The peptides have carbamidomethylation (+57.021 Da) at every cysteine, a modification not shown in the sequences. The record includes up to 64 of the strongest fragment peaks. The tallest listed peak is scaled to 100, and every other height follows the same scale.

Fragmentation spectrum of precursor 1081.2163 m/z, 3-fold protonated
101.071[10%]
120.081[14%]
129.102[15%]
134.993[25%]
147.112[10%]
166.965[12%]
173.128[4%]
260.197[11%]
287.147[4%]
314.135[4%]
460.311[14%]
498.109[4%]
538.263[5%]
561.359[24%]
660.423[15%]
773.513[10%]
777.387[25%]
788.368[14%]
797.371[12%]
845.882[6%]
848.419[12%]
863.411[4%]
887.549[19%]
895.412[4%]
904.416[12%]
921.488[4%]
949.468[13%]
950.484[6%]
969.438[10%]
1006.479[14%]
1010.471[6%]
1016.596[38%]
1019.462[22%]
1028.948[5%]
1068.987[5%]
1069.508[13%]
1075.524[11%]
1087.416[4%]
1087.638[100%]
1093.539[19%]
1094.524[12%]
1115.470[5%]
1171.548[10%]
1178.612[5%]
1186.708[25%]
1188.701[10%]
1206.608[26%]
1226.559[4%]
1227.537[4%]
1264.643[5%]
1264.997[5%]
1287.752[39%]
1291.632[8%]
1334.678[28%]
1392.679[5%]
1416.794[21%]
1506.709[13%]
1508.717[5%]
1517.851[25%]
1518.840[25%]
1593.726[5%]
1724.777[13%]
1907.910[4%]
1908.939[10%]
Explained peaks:
* 147.112 = y1
* 260.197 = y2
* 460.311 = y4
* 561.359 = y5
* 660.423 = y6
* 773.513 = y7
* 887.549 = y8
* 1016.596 = y9
* 1087.638 = y10
* 1186.708 = y11
* 1287.752 = y12
* 1416.794 = y13
* 1517.851 = y14
* 777.387 = b7
* 848.419 = b8
* 949.468 = b9
* 1006.479 = b10
* 1093.539 = b11
* 1206.608 = b12
* 1334.678 = b13
* 1506.709 = b15
* 1593.726 = b16
* 797.371 = b16^2+
* 1724.777 = b17
* 129.102 = y1-H2O
* 287.147 = b2-NH3
* 538.263 = b11-H2O^2+
* 788.368 = b16-H2O^2+
* 904.416 = b18-H2O^2+
* 969.438 = b19-NH3^2+
* 1019.462 = b20-H2O^2+
* 1068.987 = b21-H2O^2+
* 1069.508 = b21-NH3^2+
* 1226.559 = b24-NH3^2+
* 1178.612 = a12
* 1075.524 = p-NH3^3+
* 101.071 = imm(Q)
* 120.081 = imm(F)
Call: FRLGTSDATGSLQGDSMTETVAENIVTSILK
Certainty: 0.99
Molecular formula: C137H229N37O51S
Calculated mass: 3240.6184 Da
Error: +2.7 ppm
Bond coverage: 22 of 30
Source protein: Synemin (SYNM, O15061)
Position in protein: 618-648
Protein's organism: Homo sapiens
Observed mass: 3240.627 Da
Order taken from the database: F1-D7, G14-D15, S28-I29

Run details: This sample is of Homo sapiens origin. Enzyme used for proteolysis: trypsin. Tandem mass spectra were obtained by HCD.